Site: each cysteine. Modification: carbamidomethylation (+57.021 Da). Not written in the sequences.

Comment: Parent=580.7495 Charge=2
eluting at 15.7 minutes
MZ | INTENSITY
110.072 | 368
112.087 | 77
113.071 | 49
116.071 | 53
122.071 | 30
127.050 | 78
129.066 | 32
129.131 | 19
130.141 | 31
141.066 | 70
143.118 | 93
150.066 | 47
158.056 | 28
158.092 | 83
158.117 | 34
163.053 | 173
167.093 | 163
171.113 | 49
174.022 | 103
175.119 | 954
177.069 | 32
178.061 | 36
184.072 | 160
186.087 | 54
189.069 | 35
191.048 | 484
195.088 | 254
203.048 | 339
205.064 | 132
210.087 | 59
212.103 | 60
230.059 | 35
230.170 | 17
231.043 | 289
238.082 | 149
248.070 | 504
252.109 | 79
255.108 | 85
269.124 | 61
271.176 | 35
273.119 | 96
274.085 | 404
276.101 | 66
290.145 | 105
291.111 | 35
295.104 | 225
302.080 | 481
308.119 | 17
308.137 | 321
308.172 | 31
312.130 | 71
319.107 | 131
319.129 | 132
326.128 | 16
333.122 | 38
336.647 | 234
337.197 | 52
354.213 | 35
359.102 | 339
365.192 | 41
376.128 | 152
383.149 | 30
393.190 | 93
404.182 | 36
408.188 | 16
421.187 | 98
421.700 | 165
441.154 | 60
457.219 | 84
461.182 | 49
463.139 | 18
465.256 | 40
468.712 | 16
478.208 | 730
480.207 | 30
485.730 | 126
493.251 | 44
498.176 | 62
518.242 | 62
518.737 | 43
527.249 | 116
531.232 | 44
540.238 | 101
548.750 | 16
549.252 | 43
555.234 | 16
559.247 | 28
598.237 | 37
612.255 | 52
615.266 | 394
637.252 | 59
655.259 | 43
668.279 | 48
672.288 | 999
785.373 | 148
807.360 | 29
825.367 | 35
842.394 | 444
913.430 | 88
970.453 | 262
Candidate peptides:
1. [Carbamyl]-M[Oxidation]GAGLGHGMDR	near certain, 99%
Mods: carbamylation on the N-terminus and oxidation on M1 | Formula: C44H73N17O16S2 | Matched intensity: 67% | Backbone bonds with an ion: 10 of 10 | Source protein: Heterogeneous nuclear ribonucleoprotein M (HNRNPM, P52272) | Location: 419-429
Matched peaks: y1 (175.119), y2 (290.145), y3 (421.187), y4 (478.208), y5 (615.266), y5²⁺ (308.137), y6 (672.288), y6²⁺ (336.647), y7 (785.373), y7²⁺ (393.190), y8 (842.394), y8²⁺ (421.700), y9 (913.430), y9²⁺ (457.219), y10 (970.453), y10²⁺ (485.730), b1 (191.048), b2 (248.070), b3 (319.107), b4 (376.128), y1-NH3 (158.092), y2-NH3 (273.119), y4-NH3 (461.182), y5-NH3 (598.237), y6-NH3 (655.259), y8-NH3 (825.367), b2-CH4SO (184.072), b2-H2O (230.059), b3-CH4SO (255.108), b4-CH4SO (312.130), b9-CH4SO (807.360), a1 (163.053), a3 (291.111), precursor-CH4SO²⁺ (548.750), int GA (129.066), int GL-CO (143.118), int GH-CO (167.093), int GL (171.113), int GAG (186.087), int GM (189.069), int GH (195.088), int GHG (252.109), int LGH (308.172), int HGM (326.128), int GLGH (365.192), int GHGM (383.149), int HGMD (441.154), H immonium (110.072), R-NH3 immonium (112.087)

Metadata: Sample source (organism): Homo sapiens. FASP tryptic digestion, TMT-10plex labelling, pooled and separated by HiRIEF isoelectric focusing (IPG strips), fractions run on nano C18 LC with Q Exactive, HCD MS/MS top 5. Protease for the digest: trypsin. Which fragmentation method? HCD.